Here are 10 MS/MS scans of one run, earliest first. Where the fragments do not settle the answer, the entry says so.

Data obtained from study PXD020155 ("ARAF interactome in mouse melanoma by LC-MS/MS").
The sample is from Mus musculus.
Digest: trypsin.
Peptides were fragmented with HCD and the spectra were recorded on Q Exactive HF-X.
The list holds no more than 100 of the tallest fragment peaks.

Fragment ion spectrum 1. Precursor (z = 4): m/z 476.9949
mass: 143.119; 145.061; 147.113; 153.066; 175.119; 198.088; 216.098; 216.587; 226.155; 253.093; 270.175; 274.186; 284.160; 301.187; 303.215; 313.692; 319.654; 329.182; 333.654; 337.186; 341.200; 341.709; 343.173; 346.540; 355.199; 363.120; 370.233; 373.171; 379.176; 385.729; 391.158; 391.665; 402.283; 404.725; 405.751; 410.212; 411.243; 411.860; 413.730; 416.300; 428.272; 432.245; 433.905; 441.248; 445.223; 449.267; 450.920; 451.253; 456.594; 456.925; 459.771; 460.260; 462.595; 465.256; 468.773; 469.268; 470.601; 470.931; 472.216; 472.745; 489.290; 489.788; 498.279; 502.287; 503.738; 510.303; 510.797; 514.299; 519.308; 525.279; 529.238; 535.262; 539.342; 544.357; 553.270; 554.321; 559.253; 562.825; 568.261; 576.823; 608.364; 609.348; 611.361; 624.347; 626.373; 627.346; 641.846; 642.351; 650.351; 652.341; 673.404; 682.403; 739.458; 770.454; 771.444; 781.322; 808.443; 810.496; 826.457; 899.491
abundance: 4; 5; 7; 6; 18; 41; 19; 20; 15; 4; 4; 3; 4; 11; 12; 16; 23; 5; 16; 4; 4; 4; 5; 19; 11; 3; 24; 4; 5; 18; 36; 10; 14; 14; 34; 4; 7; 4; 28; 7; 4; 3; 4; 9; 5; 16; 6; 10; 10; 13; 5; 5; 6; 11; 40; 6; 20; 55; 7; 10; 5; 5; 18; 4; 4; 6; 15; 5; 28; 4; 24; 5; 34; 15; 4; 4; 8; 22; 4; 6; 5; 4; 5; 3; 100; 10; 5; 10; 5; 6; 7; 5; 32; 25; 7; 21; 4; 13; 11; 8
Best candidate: none found
Measured neutral mass: 1903.950 Da

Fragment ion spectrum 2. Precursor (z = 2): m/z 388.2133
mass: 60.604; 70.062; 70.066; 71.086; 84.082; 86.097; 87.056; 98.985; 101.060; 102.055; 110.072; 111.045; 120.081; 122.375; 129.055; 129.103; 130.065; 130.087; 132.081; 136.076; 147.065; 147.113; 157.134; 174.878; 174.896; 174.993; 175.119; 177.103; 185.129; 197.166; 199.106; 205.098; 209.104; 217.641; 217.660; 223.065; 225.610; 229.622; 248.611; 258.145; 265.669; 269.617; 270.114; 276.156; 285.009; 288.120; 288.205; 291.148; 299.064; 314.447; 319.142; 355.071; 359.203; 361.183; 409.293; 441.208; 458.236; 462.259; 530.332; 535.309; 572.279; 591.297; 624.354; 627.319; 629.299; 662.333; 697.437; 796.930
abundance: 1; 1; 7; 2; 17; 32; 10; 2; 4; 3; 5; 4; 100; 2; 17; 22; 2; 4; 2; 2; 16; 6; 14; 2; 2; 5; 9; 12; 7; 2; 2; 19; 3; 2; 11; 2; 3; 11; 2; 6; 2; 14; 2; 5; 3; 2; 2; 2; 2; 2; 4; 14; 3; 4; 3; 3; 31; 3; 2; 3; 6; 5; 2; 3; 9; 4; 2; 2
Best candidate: LAESVEK (favoured)
Measured neutral mass: 774.412 Da
Fragment assignments:
- 84.082: K-17 immonium
- 86.097: L/I immonium
- 102.055: E immonium
- 129.103: y1-18
- 130.087: y1-17
- 147.113: y1
- 157.134: a2
- 185.129: b2
- 258.145: y2-18
- 276.156: y2
- 462.259: y4
- 591.297: y5
- 662.333: y6
Likely interfering peptide: FGNPGER (2+), giving y1 175.119, b2 205.098, b3 319.142, y3 361.183, y4 458.236, y5 572.279, y6 629.299

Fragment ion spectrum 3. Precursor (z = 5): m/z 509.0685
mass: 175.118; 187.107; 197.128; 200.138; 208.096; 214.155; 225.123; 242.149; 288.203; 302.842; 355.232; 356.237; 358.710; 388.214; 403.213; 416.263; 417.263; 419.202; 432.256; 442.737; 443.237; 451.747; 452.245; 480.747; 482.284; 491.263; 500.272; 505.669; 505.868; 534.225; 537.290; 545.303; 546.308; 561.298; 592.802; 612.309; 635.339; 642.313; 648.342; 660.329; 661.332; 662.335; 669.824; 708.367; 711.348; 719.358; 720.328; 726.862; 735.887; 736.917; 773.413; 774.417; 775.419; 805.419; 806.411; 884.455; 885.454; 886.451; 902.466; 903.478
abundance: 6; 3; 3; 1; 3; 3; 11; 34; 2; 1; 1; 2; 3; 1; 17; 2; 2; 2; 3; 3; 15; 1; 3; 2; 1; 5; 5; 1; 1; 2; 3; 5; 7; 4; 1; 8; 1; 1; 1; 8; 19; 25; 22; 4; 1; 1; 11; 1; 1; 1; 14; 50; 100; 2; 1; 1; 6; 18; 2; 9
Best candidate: no confident match
Measured neutral mass: 2540.306 Da
A peptide near this m/z would explain some peaks: SVDFRDPFEKER (3+), giving y1 175.118, b2 187.107, y3 432.256, y4 561.298, y5 708.367, b6 720.328, y6 805.419

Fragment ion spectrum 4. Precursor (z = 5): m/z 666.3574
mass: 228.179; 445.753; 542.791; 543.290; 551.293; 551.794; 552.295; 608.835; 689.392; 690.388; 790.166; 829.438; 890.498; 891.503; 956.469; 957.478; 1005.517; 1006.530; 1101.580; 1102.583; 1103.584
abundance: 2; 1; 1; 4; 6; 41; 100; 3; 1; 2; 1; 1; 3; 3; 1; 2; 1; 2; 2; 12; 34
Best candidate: ASPQPMISRLQQPRLSLQGHPTDLQTSNVK (uncertain)
Measured neutral mass: 3326.751 Da
Fragment assignments:
- 542.791: y10-18^2
- 551.794: y10^2
- 1005.517: y9
- 1102.583: y10

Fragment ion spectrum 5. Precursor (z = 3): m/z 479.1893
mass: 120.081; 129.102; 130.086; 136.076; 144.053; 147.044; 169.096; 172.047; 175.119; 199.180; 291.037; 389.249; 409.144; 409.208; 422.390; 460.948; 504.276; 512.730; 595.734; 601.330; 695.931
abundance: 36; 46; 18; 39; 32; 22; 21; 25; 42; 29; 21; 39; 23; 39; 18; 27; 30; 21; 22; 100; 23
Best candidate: unassigned
Measured neutral mass: 1434.546 Da

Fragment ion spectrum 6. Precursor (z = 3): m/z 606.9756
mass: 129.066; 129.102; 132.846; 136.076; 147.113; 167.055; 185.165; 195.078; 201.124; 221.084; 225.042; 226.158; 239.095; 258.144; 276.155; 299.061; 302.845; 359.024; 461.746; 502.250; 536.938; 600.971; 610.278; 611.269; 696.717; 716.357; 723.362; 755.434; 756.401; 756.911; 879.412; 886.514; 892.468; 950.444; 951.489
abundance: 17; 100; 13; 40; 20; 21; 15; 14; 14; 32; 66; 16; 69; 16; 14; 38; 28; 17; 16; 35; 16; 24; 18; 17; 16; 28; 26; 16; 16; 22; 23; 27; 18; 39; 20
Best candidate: QQEELLKAFETPEEK (probable)
Elemental formula: C80H127N19O29
Theoretical neutral mass: 1817.9047 Da
Matched intensity: 36%
Backbone bonds with an ion: 5 of 14
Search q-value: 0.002
Measured neutral mass: 1817.905 Da
Fragment assignments:
- 129.102: y1-18
- 147.113: y1
- 258.144: y2-18
- 276.155: y2
- 502.250: y4
- 600.971: parent-18^3
- 610.278: b5-18
- 611.269: b5-17
- 723.362: b6-18
- 879.412: y7
- 950.444: y8

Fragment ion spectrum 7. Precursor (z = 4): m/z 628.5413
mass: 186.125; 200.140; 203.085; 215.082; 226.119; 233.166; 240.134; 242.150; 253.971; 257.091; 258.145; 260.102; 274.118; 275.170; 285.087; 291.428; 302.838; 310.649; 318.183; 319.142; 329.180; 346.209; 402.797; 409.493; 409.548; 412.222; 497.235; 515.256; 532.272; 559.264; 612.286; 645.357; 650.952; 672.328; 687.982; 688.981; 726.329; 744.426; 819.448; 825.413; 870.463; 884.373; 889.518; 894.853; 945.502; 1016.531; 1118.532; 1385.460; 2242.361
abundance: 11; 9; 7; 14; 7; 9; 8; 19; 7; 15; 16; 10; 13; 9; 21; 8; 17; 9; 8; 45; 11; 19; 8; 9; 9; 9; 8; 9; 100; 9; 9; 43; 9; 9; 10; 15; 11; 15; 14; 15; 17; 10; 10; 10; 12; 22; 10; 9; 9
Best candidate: unidentified
Measured neutral mass: 2510.136 Da

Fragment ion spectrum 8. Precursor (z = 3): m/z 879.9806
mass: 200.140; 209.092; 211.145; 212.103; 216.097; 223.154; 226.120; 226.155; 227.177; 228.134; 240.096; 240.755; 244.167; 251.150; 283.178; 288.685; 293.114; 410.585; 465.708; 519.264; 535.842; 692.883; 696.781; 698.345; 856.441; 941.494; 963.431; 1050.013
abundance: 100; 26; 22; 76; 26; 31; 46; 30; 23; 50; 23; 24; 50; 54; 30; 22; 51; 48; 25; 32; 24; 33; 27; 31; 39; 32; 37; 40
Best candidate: no confident match
Measured neutral mass: 2636.920 Da

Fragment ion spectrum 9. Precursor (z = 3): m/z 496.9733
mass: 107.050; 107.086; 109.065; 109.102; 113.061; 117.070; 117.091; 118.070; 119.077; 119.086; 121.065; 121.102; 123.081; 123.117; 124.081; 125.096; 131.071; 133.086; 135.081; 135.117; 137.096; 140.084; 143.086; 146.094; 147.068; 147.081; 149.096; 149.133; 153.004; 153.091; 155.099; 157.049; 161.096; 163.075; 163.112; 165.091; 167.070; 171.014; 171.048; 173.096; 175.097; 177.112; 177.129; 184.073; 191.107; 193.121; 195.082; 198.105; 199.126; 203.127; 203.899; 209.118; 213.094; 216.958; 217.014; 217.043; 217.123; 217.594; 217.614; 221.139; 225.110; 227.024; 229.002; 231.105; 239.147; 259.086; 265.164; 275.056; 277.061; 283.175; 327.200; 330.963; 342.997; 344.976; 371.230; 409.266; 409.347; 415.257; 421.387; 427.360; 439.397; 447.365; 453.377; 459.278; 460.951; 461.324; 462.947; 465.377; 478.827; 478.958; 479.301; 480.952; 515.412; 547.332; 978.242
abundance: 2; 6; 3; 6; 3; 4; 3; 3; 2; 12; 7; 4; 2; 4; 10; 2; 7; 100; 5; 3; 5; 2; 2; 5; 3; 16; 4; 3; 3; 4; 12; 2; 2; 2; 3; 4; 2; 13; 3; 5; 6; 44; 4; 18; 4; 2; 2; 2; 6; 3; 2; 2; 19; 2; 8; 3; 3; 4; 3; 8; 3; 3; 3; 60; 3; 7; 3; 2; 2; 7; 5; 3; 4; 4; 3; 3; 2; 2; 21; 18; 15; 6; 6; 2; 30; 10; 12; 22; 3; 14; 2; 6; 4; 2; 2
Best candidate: none found
Measured neutral mass: 1487.898 Da

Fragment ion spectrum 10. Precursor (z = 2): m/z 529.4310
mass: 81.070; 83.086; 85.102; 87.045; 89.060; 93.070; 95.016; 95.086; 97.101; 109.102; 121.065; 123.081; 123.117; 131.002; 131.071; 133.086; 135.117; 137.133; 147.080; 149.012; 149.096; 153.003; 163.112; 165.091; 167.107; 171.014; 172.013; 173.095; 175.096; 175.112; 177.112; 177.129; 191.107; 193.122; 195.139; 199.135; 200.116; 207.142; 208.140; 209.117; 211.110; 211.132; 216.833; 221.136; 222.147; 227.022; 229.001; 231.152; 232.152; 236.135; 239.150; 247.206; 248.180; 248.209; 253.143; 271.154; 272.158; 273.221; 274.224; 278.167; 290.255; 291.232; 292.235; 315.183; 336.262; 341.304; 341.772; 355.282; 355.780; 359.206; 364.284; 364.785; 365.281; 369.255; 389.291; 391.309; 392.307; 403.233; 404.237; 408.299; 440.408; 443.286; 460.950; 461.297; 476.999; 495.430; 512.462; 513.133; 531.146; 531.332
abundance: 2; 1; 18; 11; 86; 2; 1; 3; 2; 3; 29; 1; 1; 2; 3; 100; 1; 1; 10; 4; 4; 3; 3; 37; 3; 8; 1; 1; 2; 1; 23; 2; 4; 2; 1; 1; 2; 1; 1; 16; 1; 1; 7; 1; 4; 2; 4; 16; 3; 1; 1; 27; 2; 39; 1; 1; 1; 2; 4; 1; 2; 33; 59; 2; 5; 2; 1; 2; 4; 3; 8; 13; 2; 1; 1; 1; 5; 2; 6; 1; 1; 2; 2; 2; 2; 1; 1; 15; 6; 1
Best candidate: unassigned
Measured neutral mass: 1056.847 Da